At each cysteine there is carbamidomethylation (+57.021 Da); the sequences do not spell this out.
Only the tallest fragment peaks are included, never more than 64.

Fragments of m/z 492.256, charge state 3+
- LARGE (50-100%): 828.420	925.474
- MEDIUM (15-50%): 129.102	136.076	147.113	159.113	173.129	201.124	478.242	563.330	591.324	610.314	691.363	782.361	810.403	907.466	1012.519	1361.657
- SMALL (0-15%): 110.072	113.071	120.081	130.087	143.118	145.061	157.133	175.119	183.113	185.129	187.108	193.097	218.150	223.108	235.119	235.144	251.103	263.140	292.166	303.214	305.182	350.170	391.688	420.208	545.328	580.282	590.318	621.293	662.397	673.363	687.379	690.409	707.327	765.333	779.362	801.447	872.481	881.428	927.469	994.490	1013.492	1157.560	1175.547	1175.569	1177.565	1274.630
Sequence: ISVYSPHTAVDSAK [near certain]
PTMs: none | Elemental formula: C65H103N17O22 | Cleavages seen: 10 of 13 | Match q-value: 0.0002 | Residues the ladder does not order: I1-S2, Y4-S5, A9-V10
Marked peaks: y1 (147.11), y2 (218.15), y3 (305.18), y4 (420.21), y6 (590.32), y7 (691.36), y8 (828.42), y9 (925.47), y11 (1175.57), y12 (1274.63), b2 (201.12), y1-H2O (129.10), y1-NH3 (130.09), y9-H2O (907.47), y10-H2O (994.49), y11-H2O (1157.56), b2-H2O (183.11), a2 (173.13), int(SV-CO) (159.11), int(SV) (187.11), int(YS-CO) (223.11), int(PH) (235.12), int(VY-CO) (235.14), int(YS) (251.10), int(VY) (263.14), int(SVY) (350.17), imm. H (110.07), imm. Y (136.08)

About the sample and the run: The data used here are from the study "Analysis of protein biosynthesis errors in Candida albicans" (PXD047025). Material from Candida albicans was analysed. The sample: strain: T0; genotype: wild type; material: cells; medium: YPD; time: exponential phase (OD 1.0-1.5). Enzyme used for proteolysis: trypsin. What were the spectra measured on? Q Exactive.